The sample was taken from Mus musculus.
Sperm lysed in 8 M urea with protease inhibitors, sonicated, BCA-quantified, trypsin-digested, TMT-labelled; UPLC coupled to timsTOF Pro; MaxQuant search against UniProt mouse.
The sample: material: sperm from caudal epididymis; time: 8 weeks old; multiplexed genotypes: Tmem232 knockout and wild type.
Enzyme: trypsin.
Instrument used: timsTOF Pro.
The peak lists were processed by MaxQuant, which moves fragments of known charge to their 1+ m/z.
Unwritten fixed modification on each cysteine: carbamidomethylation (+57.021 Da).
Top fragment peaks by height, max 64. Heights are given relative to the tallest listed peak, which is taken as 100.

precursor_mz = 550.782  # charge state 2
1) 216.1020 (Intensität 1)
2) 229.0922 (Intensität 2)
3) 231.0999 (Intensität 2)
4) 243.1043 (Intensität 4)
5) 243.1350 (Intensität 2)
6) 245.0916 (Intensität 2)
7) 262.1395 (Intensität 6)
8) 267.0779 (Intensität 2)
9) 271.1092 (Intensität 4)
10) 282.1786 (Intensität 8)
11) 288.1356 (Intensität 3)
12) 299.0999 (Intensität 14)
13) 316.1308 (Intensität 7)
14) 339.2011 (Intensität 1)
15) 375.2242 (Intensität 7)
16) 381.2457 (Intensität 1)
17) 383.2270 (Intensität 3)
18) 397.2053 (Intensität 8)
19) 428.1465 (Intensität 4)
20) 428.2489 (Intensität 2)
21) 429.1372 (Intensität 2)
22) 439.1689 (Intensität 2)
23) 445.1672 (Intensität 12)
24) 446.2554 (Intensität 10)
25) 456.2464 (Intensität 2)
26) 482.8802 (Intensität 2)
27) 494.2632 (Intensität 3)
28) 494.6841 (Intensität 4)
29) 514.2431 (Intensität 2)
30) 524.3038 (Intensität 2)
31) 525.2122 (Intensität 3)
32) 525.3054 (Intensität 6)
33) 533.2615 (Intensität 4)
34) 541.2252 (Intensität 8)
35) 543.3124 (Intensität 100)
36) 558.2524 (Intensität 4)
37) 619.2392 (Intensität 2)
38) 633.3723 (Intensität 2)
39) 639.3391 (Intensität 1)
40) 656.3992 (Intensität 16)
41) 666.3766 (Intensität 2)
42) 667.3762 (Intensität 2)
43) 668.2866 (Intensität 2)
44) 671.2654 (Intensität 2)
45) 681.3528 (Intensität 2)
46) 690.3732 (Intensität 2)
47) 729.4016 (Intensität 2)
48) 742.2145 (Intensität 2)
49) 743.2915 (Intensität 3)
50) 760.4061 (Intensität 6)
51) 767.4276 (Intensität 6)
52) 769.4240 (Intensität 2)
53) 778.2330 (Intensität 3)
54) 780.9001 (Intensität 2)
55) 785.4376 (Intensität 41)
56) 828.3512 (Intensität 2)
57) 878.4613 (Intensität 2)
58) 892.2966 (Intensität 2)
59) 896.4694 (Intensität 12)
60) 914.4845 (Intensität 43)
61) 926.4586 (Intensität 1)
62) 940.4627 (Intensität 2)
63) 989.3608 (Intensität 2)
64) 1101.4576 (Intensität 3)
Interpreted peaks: y2 262.14, y3 375.22, y4 446.26, y5 543.31, y6 656.40, y7 785.44, y8 914.48, b2 316.13, b3 445.17, b4 558.25, y4-H2O 428.25, y5-H2O 525.31, y7-H2O 767.43, y8-H2O 896.47, a2 288.14, int EI 243.14, int IPA 282.18, int PALD 397.21
Candidates, best first:
1. WEEIPALDK 0.99
PTMs: none
Share of listed intensity explained: 70%
Bonds covered: 7 of 8
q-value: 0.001
Protein match: Maltose/maltodextrin-binding periplasmic protein (malE, P0AEX9)
Position in protein: 155-163
Observed mass: 1099.549 Da
Cleavage: one end was not made by the enzyme
Stretches of unproven order: D8-K9